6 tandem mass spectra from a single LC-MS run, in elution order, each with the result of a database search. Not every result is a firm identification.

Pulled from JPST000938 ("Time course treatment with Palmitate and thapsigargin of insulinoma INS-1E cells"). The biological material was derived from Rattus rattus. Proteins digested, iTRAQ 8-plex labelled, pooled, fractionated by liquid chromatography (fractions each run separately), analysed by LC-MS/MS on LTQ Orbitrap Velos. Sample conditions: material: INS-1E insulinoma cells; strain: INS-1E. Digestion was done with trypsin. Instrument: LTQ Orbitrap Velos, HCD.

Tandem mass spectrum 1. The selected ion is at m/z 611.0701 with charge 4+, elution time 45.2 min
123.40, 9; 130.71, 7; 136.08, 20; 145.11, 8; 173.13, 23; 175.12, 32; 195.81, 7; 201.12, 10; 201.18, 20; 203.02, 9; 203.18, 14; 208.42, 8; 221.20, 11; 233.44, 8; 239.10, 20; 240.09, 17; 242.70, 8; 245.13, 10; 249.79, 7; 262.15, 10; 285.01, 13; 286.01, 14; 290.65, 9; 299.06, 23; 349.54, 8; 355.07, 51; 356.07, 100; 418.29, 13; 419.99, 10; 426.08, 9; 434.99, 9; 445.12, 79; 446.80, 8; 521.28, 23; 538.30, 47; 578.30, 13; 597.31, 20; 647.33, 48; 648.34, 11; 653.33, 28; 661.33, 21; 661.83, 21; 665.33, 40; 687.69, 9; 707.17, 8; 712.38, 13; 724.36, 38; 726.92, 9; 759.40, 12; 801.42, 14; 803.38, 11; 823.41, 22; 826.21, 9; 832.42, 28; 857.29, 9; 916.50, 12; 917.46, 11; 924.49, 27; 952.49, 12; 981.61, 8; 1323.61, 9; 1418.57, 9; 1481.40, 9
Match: [iTRAQ8plex]-TDGSISGDRQPVTVADYISR
Probability: 99%
Molecular formula: C96[13C]7H169N30[15N]O37 | Precursor error: +0.5 ppm | Backbone bonds with an ion: 13 of 19 | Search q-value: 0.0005
Fragment matches:
123.40, 9 n/a; 130.71, 7 n/a; 136.08, 20 imm(Y); 145.11, 8 n/a; 173.13, 23 internal SI-CO; 175.12, 32 y1+; 195.81, 7 n/a; 201.12, 10 internal SI; 201.18, 20 n/a; 203.02, 9 n/a; 203.18, 14 n/a; 208.42, 8 n/a; 221.20, 11 n/a; 233.44, 8 n/a; 239.10, 20 n/a; 240.09, 17 n/a; 242.70, 8 n/a; 245.13, 10 y2-NH3+; 249.79, 7 n/a; 262.15, 10 y2+; 285.01, 13 n/a; 286.01, 14 n/a; 290.65, 9 n/a; 299.06, 23 n/a; 349.54, 8 n/a; 355.07, 51 n/a; 356.07, 100 n/a; 418.29, 13 n/a; 419.99, 10 n/a; 426.08, 9 n/a; 434.99, 9 n/a; 445.12, 79 n/a; 446.80, 8 n/a; 521.28, 23 b2+; 538.30, 47 y4+; 578.30, 13 b3+; 597.31, 20 b9++; 647.33, 48 b4-H2O+; 648.34, 11 n/a; 653.33, 28 y5+; 661.33, 21 b10++; 661.83, 21 b10++ iso1; 665.33, 40 b4+; 687.69, 9 n/a; 707.17, 8 n/a; 712.38, 13 n/a; 724.36, 38 y6+; 726.92, 9 n/a; 759.40, 12 b12++; 801.42, 14 b13-NH3++; 803.38, 11 n/a; 823.41, 22 y7+; 826.21, 9 n/a; 832.42, 28 y15++; 857.29, 9 n/a; 916.50, 12 n/a; 917.46, 11 n/a; 924.49, 27 y8+; 952.49, 12 b16++; 981.61, 8 n/a; 1323.61, 9 n/a; 1418.57, 9 n/a; 1481.40, 9 n/a

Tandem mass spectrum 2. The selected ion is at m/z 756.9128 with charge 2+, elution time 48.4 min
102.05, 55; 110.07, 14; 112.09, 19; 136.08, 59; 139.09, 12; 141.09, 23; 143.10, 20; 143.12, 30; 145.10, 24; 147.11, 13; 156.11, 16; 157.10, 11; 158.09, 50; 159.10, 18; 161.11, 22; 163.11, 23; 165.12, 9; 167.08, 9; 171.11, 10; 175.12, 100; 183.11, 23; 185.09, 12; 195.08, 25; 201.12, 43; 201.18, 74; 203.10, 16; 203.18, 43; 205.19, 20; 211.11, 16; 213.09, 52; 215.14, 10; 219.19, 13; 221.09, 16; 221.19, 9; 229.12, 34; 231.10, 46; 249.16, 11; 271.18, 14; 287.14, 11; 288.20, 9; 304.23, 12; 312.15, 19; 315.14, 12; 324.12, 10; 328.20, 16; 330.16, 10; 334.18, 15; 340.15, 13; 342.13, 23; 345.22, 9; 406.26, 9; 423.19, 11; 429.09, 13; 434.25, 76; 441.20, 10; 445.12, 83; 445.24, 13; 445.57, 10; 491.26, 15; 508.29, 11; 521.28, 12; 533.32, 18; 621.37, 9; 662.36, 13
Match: [iTRAQ8plex]-EVETEIYGLR
Probability: 99%
Molecular formula: C60[13C]7H109N16[15N]O22 | Precursor error: -1.8 ppm | Backbone bonds with an ion: 8 of 9 | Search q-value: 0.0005 | Protein match: Ribosomal oxygenase 2 (Riox2, Q8CFC1)
Fragment matches:
102.05, 55 imm(E); 110.07, 14 n/a; 112.09, 19 imm(R-NH3); 136.08, 59 imm(Y); 139.09, 12 n/a; 141.09, 23 n/a; 143.10, 20 n/a; 143.12, 30 n/a; 145.10, 24 n/a; 147.11, 13 n/a; 156.11, 16 n/a; 157.10, 11 n/a; 158.09, 50 y1-NH3+; 159.10, 18 n/a; 161.11, 22 n/a; 163.11, 23 n/a; 165.12, 9 n/a; 167.08, 9 n/a; 171.11, 10 n/a; 175.12, 100 y1+; 183.11, 23 n/a; 185.09, 12 n/a; 195.08, 25 n/a; 201.12, 43 n/a; 201.18, 74 n/a; 203.10, 16 n/a; 203.18, 43 n/a; 205.19, 20 n/a; 211.11, 16 n/a; 213.09, 52 n/a; 215.14, 10 n/a; 219.19, 13 n/a; 221.09, 16 n/a; 221.19, 9 n/a; 229.12, 34 n/a; 231.10, 46 n/a; 249.16, 11 n/a; 271.18, 14 y2-NH3+; 287.14, 11 n/a; 288.20, 9 y2+; 304.23, 12 n/a; 312.15, 19 internal VET-H2O; 315.14, 12 n/a; 324.12, 10 n/a; 328.20, 16 y3-NH3+; 330.16, 10 internal VET; 334.18, 15 internal IYG; 340.15, 13 n/a; 342.13, 23 n/a; 345.22, 9 y3+; 406.26, 9 a1+; 423.19, 11 n/a; 429.09, 13 n/a; 434.25, 76 b1+; 441.20, 10 n/a; 445.12, 83 n/a; 445.24, 13 n/a; 445.57, 10 n/a; 491.26, 15 y4-NH3+; 508.29, 11 y4+; 521.28, 12 n/a; 533.32, 18 b2+; 621.37, 9 y5+; 662.36, 13 b3+

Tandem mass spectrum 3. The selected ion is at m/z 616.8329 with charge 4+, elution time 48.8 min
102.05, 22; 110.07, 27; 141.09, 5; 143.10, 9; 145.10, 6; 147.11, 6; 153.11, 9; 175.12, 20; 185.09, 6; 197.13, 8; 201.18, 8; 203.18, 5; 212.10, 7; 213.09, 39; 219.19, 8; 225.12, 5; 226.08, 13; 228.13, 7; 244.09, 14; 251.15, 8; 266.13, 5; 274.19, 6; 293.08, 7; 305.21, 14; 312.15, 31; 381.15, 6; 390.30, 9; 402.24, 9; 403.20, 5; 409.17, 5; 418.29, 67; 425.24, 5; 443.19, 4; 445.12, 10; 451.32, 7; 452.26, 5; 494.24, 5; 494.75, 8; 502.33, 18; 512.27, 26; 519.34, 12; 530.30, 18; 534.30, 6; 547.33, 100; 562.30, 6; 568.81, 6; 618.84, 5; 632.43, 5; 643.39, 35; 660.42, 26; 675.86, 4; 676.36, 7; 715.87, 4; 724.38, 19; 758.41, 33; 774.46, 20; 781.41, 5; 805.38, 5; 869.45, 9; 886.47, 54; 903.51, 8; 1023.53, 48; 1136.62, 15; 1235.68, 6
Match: [iTRAQ8plex]-LELNENPDVLHQDIQQVR
Probability: 99%
Molecular formula: C99[13C]7H174N31[15N]O35 | Precursor error: +0.0 ppm | Backbone bonds with an ion: 17 of 17 | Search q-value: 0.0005
Fragment matches:
102.05, 22 imm(E); 110.07, 27 imm(H); 141.09, 5 n/a; 143.10, 9 n/a; 145.10, 6 n/a; 147.11, 6 n/a; 153.11, 9 n/a; 175.12, 20 y1+; 185.09, 6 internal PD-CO; 197.13, 8 n/a; 201.18, 8 n/a; 203.18, 5 n/a; 212.10, 7 internal NP; 213.09, 39 internal PD; 219.19, 8 n/a; 225.12, 5 n/a; 226.08, 13 internal NE-H2O; 228.13, 7 internal LN; 244.09, 14 internal NE; 251.15, 8 internal LH; 266.13, 5 internal HQ; 274.19, 6 y2+; 293.08, 7 n/a; 305.21, 14 cleaved tag; 312.15, 31 internal PDV; 381.15, 6 internal HQD; 390.30, 9 a1+; 402.24, 9 y3+; 403.20, 5 n/a; 409.17, 5 n/a; 418.29, 67 b1+; 425.24, 5 internal PDVL; 443.19, 4 n/a; 445.12, 10 n/a; 451.32, 7 n/a; 452.26, 5 n/a; 494.24, 5 internal LHQD; 494.75, 8 n/a; 502.33, 18 n/a; 512.27, 26 y8++; 519.34, 12 a2+; 530.30, 18 y4+; 534.30, 6 n/a; 547.33, 100 b2+; 562.30, 6 internal PDVLH; 568.81, 6 y9++; 618.84, 5 n/a; 632.43, 5 a3+; 643.39, 35 y5+; 660.42, 26 b3+; 675.86, 4 y11++; 676.36, 7 y11++ iso1; 715.87, 4 y12-NH3++; 724.38, 19 y12++; 758.41, 33 y6+; 774.46, 20 b4+; 781.41, 5 y13++; 805.38, 5 n/a; 869.45, 9 y7-NH3+; 886.47, 54 y7+; 903.51, 8 b5+; 1023.53, 48 y8+; 1136.62, 15 y9+; 1235.68, 6 y10+

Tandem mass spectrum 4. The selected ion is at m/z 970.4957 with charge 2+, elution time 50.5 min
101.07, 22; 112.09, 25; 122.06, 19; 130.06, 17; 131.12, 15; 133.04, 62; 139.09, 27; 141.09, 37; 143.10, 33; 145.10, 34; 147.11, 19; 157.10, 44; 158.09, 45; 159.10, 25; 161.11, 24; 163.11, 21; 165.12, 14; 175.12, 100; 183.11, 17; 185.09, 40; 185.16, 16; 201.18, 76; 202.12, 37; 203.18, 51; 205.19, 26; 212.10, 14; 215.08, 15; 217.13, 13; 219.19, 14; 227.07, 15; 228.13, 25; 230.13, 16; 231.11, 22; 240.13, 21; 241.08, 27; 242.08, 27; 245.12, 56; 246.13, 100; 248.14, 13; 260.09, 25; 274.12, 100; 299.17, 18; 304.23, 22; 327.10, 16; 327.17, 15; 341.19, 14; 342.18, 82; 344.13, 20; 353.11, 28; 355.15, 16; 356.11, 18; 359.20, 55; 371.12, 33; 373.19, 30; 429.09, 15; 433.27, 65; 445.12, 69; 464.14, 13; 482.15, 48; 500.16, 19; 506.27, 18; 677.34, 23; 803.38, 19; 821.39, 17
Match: [iTRAQ8plex]-QEDGSLC[Carbamidomethyl]LVQFPSR
Probability: 90%
Molecular formula: C76[13C]7H134N23[15N]O27S | Precursor error: -0.4 ppm | Backbone bonds with an ion: 6 of 13 | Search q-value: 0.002
Fragment matches:
101.07, 22 imm(Q); 112.09, 25 imm(R-NH3); 122.06, 19 n/a; 130.06, 17 n/a; 131.12, 15 n/a; 133.04, 62 imm(C(cam)); 139.09, 27 n/a; 141.09, 37 n/a; 143.10, 33 n/a; 145.10, 34 n/a; 147.11, 19 n/a; 157.10, 44 n/a; 158.09, 45 y1-NH3+; 159.10, 25 n/a; 161.11, 24 n/a; 163.11, 21 n/a; 165.12, 14 n/a; 175.12, 100 y1+; 183.11, 17 n/a; 185.09, 40 n/a; 185.16, 16 n/a; 201.18, 76 n/a; 202.12, 37 n/a; 203.18, 51 n/a; 205.19, 26 n/a; 212.10, 14 n/a; 215.08, 15 n/a; 217.13, 13 n/a; 219.19, 14 n/a; 227.07, 15 n/a; 228.13, 25 n/a; 230.13, 16 n/a; 231.11, 22 n/a; 240.13, 21 n/a; 241.08, 27 n/a; 242.08, 27 internal DGS-H2O; 245.12, 56 y2-NH3+; 246.13, 100 n/a; 248.14, 13 n/a; 260.09, 25 internal DGS; 274.12, 100 n/a; 299.17, 18 n/a; 304.23, 22 n/a; 327.10, 16 n/a; 327.17, 15 n/a; 341.19, 14 y3-H2O+; 342.18, 82 y3-NH3+; 344.13, 20 n/a; 353.11, 28 n/a; 355.15, 16 n/a; 356.11, 18 n/a; 359.20, 55 y3+; 371.12, 33 n/a; 373.19, 30 internal C[Carbamidomethyl]LV; 429.09, 15 n/a; 433.27, 65 b1+; 445.12, 69 n/a; 464.14, 13 n/a; 482.15, 48 n/a; 500.16, 19 n/a; 506.27, 18 y4+; 677.34, 23 b3+; 803.38, 19 b5-H2O+; 821.39, 17 b5+

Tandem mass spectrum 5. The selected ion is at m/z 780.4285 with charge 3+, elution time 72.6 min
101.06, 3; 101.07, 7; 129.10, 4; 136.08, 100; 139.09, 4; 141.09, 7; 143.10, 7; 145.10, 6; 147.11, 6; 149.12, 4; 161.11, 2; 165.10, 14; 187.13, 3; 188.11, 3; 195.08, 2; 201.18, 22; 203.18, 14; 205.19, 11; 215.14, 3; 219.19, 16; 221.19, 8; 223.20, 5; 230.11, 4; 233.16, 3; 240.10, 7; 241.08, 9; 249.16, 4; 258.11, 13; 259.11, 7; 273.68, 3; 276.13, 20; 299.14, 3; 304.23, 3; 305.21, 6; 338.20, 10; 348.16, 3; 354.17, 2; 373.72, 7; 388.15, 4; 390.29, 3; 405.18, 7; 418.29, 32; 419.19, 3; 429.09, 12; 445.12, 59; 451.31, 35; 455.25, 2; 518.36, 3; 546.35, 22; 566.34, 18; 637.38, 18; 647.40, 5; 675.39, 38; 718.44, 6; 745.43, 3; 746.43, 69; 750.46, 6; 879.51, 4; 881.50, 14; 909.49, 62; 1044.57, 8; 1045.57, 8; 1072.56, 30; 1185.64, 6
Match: [iTRAQ8plex]-LQEAYYIFQELADK[iTRAQ8plex]
Probability: 99%
Molecular formula: C95[13C]14H167N23[15N]2O31 | Precursor error: -1.4 ppm | Backbone bonds with an ion: 12 of 13 | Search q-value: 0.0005
Fragment matches:
101.06, 3 n/a; 101.07, 7 imm(Q); 129.10, 4 n/a; 136.08, 100 imm(Y); 139.09, 4 n/a; 141.09, 7 n/a; 143.10, 7 n/a; 145.10, 6 n/a; 147.11, 6 n/a; 149.12, 4 n/a; 161.11, 2 n/a; 165.10, 14 n/a; 187.13, 3 n/a; 188.11, 3 n/a; 195.08, 2 n/a; 201.18, 22 n/a; 203.18, 14 n/a; 205.19, 11 n/a; 215.14, 3 n/a; 219.19, 16 n/a; 221.19, 8 n/a; 223.20, 5 n/a; 230.11, 4 internal QE-CO; 233.16, 3 n/a; 240.10, 7 internal QE-H2O; 241.08, 9 n/a; 249.16, 4 n/a; 258.11, 13 internal QE; 259.11, 7 n/a; 273.68, 3 n/a; 276.13, 20 internal FQ; 299.14, 3 n/a; 304.23, 3 n/a; 305.21, 6 cleaved tag; 338.20, 10 n/a; 348.16, 3 n/a; 354.17, 2 n/a; 373.72, 7 n/a; 388.15, 4 n/a; 390.29, 3 n/a; 405.18, 7 internal FQE; 418.29, 32 b1+; 419.19, 3 n/a; 429.09, 12 n/a; 445.12, 59 n/a; 451.31, 35 y1+; 455.25, 2 n/a; 518.36, 3 a2+; 546.35, 22 b2+; 566.34, 18 y2+; 637.38, 18 y3+; 647.40, 5 a3+; 675.39, 38 b3+; 718.44, 6 a4+; 745.43, 3 n/a; 746.43, 69 b4+; 750.46, 6 y4+; 879.51, 4 y5+; 881.50, 14 a5+; 909.49, 62 b5+; 1044.57, 8 a6+; 1045.57, 8 a6+ iso1; 1072.56, 30 b6+; 1185.64, 6 b7+

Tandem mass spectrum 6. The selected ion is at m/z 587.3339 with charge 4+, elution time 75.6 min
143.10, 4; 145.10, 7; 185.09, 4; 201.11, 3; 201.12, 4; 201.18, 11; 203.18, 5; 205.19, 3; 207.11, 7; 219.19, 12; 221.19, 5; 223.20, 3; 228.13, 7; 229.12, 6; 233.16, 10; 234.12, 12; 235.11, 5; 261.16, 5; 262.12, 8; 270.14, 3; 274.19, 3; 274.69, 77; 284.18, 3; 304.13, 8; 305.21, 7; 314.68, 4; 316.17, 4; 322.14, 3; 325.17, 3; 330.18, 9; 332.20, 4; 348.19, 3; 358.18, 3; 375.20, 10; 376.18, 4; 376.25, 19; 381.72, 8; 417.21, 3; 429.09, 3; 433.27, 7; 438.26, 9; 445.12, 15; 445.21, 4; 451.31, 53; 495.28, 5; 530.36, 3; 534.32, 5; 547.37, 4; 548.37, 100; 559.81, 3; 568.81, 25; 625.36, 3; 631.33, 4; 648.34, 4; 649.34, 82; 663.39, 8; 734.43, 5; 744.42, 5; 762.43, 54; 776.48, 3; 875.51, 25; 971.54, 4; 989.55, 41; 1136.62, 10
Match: [iTRAQ8plex]-GEGTLNLPWDQPALVK[iTRAQ8plex]
Probability: 75%
Lower-ranked matches: [iTRAQ8plex]-GEGTLLNPWDQPALVK[iTRAQ8plex] - 15%
Fragment matches, taking the likeliest candidate:
143.10, 4 n/a; 145.10, 7 n/a; 185.09, 4 n/a; 201.11, 3 n/a; 201.12, 4 n/a; 201.18, 11 n/a; 203.18, 5 n/a; 205.19, 3 n/a; 207.11, 7 n/a; 219.19, 12 n/a; 221.19, 5 n/a; 223.20, 3 n/a; 228.13, 7 n/a; 229.12, 6 n/a; 233.16, 10 n/a; 234.12, 12 n/a; 235.11, 5 n/a; 261.16, 5 n/a; 262.12, 8 n/a; 270.14, 3 n/a; 274.19, 3 n/a; 274.69, 77 n/a; 284.18, 3 n/a; 304.13, 8 n/a; 305.21, 7 cleaved tag; 314.68, 4 n/a; 316.17, 4 n/a; 322.14, 3 n/a; 325.17, 3 n/a; 330.18, 9 n/a; 332.20, 4 n/a; 348.19, 3 n/a; 358.18, 3 n/a; 375.20, 10 n/a; 376.18, 4 n/a; 376.25, 19 n/a; 381.72, 8 n/a; 417.21, 3 n/a; 429.09, 3 n/a; 433.27, 7 n/a; 438.26, 9 n/a; 445.12, 15 n/a; 445.21, 4 n/a; 451.31, 53 y1+; 495.28, 5 n/a; 530.36, 3 n/a; 534.32, 5 n/a; 547.37, 4 n/a; 548.37, 100 n/a; 559.81, 3 n/a; 568.81, 25 n/a; 625.36, 3 n/a; 631.33, 4 b4-H2O+; 648.34, 4 n/a; 649.34, 82 b4+; 663.39, 8 n/a; 734.43, 5 a5+; 744.42, 5 b5-H2O+; 762.43, 54 b5+; 776.48, 3 n/a; 875.51, 25 n/a; 971.54, 4 b7-H2O+; 989.55, 41 b7+; 1136.62, 10 n/a